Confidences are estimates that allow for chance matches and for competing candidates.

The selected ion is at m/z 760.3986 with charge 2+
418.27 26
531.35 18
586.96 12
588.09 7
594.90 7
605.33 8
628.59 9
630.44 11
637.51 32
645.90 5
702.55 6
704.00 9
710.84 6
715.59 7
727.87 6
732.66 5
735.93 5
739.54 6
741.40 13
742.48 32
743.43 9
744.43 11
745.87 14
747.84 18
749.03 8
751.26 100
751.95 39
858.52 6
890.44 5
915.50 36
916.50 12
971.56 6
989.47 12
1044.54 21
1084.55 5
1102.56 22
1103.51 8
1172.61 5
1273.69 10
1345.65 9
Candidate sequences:
* VFTQEGVEVLGWR [firm]
Elemental formula: C70H106N18O20
Calculated mass: 1518.7831 Da
Mass error: -0.3 ppm
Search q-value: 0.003
Protein's organism: Ceratopteris richardii
Order taken from the database: V7-E8, G11-W12
Interpreted peaks:
418.27 26 y3
531.35 18 y4
586.96 12 y10²⁺
588.09 7 n/a
594.90 7 n/a
605.33 8 b5
628.59 9 n/a
630.44 11 y5
637.51 32 y11²⁺
645.90 5 n/a
702.55 6 n/a
704.00 9 n/a
710.84 6 y12²⁺
715.59 7 n/a
727.87 6 n/a
732.66 5 n/a
735.93 5 n/a
739.54 6 n/a
741.40 13 y6-H2O
742.48 32 n/a
743.43 9 n/a
744.43 11 b7-NH3
745.87 14 n/a
747.84 18 n/a
749.03 8 n/a
751.26 100 parent-H2O²⁺
751.95 39 n/a
858.52 6 y7
890.44 5 b8
915.50 36 y8
916.50 12 y8 isotope
971.56 6 b9-H2O
989.47 12 b9
1044.54 21 y9
1084.55 5 b10-H2O
1102.56 22 b10
1103.51 8 b10 isotope
1172.61 5 y10
1273.69 10 y11
1345.65 9 b12

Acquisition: Sampled organism(s): Ceratopteris richardii. Conditions of this sample: run type: fraction series; material: frond extract; extract: native extract, size exclusion chromatography. The enzyme used for digestion was trypsin. MS used: Orbitrap Fusion. Fragment tolerance: 0.5 m/z.